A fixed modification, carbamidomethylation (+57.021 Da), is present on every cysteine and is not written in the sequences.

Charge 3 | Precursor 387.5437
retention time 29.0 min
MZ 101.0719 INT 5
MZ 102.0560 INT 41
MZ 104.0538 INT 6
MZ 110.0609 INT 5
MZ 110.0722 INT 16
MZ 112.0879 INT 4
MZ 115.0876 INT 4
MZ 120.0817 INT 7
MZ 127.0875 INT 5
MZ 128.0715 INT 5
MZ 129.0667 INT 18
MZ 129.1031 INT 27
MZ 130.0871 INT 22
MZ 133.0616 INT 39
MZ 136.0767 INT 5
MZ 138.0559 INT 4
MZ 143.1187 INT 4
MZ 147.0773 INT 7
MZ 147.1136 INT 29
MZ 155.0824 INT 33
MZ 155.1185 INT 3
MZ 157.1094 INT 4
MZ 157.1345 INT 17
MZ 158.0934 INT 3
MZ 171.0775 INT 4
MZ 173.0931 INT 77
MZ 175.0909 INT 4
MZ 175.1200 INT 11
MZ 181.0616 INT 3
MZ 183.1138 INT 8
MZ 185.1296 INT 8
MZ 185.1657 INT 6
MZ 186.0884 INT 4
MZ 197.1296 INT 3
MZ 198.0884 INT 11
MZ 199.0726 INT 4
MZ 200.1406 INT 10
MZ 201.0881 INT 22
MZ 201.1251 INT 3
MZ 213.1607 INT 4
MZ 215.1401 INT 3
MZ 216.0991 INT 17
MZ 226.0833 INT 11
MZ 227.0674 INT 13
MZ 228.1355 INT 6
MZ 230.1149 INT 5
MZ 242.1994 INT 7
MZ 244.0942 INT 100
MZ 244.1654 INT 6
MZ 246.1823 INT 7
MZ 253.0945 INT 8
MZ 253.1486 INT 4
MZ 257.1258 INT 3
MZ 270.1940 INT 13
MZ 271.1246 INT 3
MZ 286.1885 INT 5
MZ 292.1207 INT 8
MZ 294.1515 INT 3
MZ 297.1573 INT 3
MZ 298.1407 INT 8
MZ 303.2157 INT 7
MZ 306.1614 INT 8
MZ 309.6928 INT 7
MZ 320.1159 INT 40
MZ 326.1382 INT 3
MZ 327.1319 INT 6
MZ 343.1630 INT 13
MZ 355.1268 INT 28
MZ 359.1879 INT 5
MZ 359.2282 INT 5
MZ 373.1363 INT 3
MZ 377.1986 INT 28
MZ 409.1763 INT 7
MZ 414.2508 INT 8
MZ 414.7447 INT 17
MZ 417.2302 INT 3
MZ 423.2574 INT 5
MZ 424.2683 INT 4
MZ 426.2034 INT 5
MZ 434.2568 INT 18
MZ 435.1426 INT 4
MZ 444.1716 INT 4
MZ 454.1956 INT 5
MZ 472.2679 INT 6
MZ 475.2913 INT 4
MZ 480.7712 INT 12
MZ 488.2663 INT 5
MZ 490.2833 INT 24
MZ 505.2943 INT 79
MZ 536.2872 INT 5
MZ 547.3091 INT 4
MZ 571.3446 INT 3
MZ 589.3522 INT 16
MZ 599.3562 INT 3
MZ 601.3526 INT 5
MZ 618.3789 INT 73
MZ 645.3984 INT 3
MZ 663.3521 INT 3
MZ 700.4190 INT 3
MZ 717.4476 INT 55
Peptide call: AEN(+0.98)QVLAMRK - 95%
Modifications: deamidation on N3; Molecular formula: C48H85N15O16S; Monoisotopic mass: 1159.6019 Da; Bond coverage: 8 of 9; Protein match: B-cell receptor-associated protein 31 (BCAP31, P51572); Location: 205-214; Species: Homo sapiens; Precursor neutral mass: 1159.609 Da; Order taken from the database: A1-E2
Identified fragments: 147.1136 is y1 +K, 303.2157 is y2 +R, 434.2568 is y3 +M, 505.2943 is y4 +A, 253.1486 is y4^2, 618.3789 is y5 +L, 309.6928 is y5^2, 717.4476 is y6 +V, 359.2282 is y6^2, 423.2574 is y7^2 +Q, 480.7712 is y8^2 +N(+0.98), 201.0881 is b2 +AE, 444.1716 is b4 +N(+0.98)Q, 129.1031 is y1-H2O, 130.0871 is y1-NH3, 286.1885 is y2-NH3, 417.2302 is y3-NH3, 488.2663 is y4-NH3, 601.3526 is y5-NH3, 700.4190 is y6-NH3, 414.7447 is y7-NH3^2, 536.2872 is y9-H2O^2, 173.0931 is a2, 343.1630 is internal N(+0.98)QV, 355.1268 is internal EN(+0.98)Q-H2O, 359.1879 is internal AMR, 373.1363 is internal EN(+0.98)Q, 101.0719 is Imm-Q, 102.0560 is Imm-E, 104.0538 is Imm-M, 112.0879 is Imm-R-NH3

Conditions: Organism: Homo sapiens. Enzyme: trypsin. Fragmentation type: HCD.